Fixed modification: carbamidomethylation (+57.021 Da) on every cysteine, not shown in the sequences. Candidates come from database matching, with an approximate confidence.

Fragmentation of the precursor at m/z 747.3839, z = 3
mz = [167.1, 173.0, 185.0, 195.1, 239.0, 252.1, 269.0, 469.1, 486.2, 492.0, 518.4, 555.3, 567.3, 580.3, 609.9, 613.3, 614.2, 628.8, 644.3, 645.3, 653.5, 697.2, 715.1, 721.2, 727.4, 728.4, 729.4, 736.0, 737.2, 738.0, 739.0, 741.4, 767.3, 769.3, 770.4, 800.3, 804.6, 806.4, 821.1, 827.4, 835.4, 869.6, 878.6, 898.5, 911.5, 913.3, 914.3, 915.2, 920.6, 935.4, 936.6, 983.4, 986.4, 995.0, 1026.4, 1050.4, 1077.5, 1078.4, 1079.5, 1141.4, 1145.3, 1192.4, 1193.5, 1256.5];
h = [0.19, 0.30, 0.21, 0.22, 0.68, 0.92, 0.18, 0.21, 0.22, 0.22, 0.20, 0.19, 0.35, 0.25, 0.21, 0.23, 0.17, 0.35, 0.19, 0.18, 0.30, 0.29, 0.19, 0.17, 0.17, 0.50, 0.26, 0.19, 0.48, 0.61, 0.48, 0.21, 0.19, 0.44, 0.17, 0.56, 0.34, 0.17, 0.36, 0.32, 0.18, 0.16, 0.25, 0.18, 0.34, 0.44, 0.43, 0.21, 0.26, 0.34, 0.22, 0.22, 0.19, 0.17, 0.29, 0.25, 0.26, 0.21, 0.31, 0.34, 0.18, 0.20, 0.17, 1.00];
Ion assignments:
- 252.1: y2 +PK[+8.0142]
- 767.3: y7
- 935.4: y9 +PA
- 1079.5: y11 +GS
- 804.6: y16(2+)
- 715.1: y21(3+)
- 185.0: b2 +PS
- 769.3: b7
- 609.9: b12(2+)
- 653.5: b13(2+) +S
- 737.2: b15(2+) +PA
- 835.4: b17(2+) +PV
- 995.0: b20(2+) +STM
- 167.1: b2-H2O
- 728.4: b15-H2O(2+)
- 920.6: b19-H2O(2+)
- 644.3: y13(2+) or b13-H2O(2+)
- 770.4: b7+i
- 936.6: y9+i
Assignment: PSR[+10.0083]PPSHPSAHGSPAPVSTMPK[+8.0142]
Estimated confidence: 0.99
Chemical formula: C84[13C]12H152N24[15N]6O29S
Cleavages seen: 10 of 21
Organism: Homo sapiens
Order not shown by the fragments: R3-S6, P8-H11, P14-A15, P16-V17, S18-M20, P21-K22

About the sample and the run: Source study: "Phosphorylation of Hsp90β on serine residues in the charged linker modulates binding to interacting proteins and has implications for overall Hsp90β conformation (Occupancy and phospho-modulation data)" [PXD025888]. This sample is of Homo sapiens origin. The measurements were made on Orbitrap Fusion. Low-resolution MS/MS; allow 0.5 m/z on fragment masses.